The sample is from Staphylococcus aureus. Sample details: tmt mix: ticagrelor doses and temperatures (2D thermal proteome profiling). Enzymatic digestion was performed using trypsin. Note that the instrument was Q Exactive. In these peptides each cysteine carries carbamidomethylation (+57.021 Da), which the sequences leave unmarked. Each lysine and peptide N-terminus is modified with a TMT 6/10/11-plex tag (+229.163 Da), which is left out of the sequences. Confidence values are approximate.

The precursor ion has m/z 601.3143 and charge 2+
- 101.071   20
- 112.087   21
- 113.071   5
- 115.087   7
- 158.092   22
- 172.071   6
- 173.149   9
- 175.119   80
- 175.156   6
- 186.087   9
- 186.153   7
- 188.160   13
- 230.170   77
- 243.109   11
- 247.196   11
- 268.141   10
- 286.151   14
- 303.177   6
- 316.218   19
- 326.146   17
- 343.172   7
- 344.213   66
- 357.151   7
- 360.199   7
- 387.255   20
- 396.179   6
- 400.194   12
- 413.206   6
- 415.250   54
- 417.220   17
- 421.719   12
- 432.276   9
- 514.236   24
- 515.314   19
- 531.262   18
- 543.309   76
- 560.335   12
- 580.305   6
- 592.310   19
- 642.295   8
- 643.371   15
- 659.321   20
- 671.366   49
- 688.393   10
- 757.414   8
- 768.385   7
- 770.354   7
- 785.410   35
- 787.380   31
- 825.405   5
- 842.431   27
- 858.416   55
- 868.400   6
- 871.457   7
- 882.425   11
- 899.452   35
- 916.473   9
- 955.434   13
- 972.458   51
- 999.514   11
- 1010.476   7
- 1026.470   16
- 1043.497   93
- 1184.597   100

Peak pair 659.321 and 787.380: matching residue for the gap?
The gap amounts to 128.059; the matching residue is glutamine (Q) at residue mass 128.059.

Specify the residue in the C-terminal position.
Arginine, symbol R.

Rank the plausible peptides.
NAQQNGGQR, high, 99%

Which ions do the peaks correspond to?
175.119 y1, 230.170 intact tag, 543.309 b3, 344.213 b1, 858.416 y8, 415.250 b2, 671.366 b4, 785.410 b5, 899.452 b7, 787.380 y7, 842.431 b6, 514.236 y5-17, 158.092 y1-17, 112.087 R-17 immonium, 387.255 a2, 101.071 Q immonium, 659.321 y6, 316.218 a1, 515.314 a3, 592.310 precursor-18(2+), 531.262 y5, 417.220 y4, 643.371 a4, 286.151 y2-17, 400.194 y4-17, 882.425 b7-17, 243.109 int(QN), 186.087 int(GQ), 642.295 y6-17, 757.414 a5, 360.199 y3, 1010.476 b8-17, 343.172 y3-17, 770.354 y7-17, 357.151 int(QNGG), 871.457 a7, 768.385 b5-17, 303.177 y2, 172.071 int(NG), 825.405 b6-17

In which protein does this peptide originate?
Single-stranded DNA-binding protein (ssb_2, A0A0Z0SL74), residues 107 to 115 (other genes whose proteins hold it: 2).